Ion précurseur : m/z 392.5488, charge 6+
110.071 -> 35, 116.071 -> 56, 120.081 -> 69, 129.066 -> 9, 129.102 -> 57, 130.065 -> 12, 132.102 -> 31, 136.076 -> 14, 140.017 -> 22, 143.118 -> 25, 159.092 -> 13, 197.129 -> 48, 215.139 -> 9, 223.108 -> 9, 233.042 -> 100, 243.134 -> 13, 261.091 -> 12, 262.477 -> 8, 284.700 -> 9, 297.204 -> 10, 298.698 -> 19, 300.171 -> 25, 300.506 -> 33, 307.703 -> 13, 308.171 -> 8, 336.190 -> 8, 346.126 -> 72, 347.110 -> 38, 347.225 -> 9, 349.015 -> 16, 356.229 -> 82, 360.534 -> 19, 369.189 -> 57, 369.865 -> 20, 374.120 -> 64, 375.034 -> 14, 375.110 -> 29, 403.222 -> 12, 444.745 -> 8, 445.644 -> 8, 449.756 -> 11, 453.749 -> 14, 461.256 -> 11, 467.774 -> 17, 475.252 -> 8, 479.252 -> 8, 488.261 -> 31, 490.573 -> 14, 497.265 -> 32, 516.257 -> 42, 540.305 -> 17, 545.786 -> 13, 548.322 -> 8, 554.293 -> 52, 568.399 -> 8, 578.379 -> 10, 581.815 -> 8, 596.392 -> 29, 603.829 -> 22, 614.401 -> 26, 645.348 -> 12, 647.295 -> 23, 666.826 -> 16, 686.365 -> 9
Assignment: GLHNVRQTSMFPRDPKRLTP
Confidence in the match: probable, 90%
Modified residues: none; Theoretical neutral mass: 2349.2488 Da; Mass error: +0.1 ppm; Explained intensity: 36%; Protein match: Aspartate--tRNA ligase, cytoplasmic (DARS1, P14868); Organism: Homo sapiens; Observed mass: 2349.249 Da; Residues whose order the peaks leave open: G1-H3, N4-Q7, M10-D14, K16-T19
Peak annotations: y1 (116.07), y5 (614.40), y5++ (307.70), y6++ (356.23), b3 (308.17), b7++ (403.22), b8++ (453.75), b9++ (497.27), y5-H2O (596.39), y5-H2O++ (298.70), y6-H2O++ (347.23), b8-H2O++ (444.75), b9-H2O++ (488.26), a2 (143.12), PRD internal (369.19), FPRD internal (516.26), immonium H (110.07), immonium F (120.08)

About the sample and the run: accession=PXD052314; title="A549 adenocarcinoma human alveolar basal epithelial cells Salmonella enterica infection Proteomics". Species listed for the study: Escherichia coli and Homo sapiens. A549 cells infected with Salmonella enterica; MAPP proteasome-peptide isolation, proteasome pull-down and whole-cell extract; trypsin digestion for shotgun; label-free LC-MS/MS on Orbitrap Exploris 480. The sample: strain: A549; material: cells. The samples were not digested with a protease. Fragmentation by HCD; spectra measured on Orbitrap Exploris 480.